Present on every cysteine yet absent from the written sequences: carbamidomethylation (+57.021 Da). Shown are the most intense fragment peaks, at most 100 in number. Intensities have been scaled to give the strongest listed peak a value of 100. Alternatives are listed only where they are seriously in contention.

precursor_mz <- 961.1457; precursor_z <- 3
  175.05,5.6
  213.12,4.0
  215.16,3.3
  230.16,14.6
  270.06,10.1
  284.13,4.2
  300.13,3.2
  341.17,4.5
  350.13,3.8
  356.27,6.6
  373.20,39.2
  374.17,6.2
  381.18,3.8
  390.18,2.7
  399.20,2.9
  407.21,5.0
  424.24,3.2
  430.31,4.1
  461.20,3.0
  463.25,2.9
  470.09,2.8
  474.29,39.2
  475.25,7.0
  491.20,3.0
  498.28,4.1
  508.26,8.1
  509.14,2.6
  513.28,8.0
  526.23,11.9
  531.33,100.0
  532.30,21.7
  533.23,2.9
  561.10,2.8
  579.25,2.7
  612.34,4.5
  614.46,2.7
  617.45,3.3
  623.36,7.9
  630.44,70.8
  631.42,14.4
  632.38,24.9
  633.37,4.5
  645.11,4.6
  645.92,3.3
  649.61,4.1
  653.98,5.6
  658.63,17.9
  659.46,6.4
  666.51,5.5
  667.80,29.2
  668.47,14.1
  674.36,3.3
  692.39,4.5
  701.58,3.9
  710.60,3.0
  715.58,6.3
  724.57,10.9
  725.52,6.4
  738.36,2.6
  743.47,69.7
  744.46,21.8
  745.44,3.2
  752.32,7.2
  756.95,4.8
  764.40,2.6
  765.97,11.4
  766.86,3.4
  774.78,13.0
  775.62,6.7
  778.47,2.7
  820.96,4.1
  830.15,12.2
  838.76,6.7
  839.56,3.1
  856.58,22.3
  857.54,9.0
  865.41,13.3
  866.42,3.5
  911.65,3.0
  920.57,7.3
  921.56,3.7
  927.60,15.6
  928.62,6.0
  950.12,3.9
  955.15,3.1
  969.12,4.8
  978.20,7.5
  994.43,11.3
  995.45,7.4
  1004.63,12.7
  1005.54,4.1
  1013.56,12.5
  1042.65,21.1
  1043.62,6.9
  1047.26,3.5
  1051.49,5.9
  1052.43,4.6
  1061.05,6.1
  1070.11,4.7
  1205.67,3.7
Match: unidentified
Precursor neutral mass: 2880.415 Da

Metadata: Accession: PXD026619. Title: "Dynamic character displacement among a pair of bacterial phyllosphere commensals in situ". The study covers Rhizobium sp. Leaf68 and Sphingomonas sp. Leaf257. Peptides were generated by digestion with trypsin. MS instrument: Orbitrap Fusion | fragmentation: HCD. Fragments were measured at unit resolution, so match them within 0.5 m/z.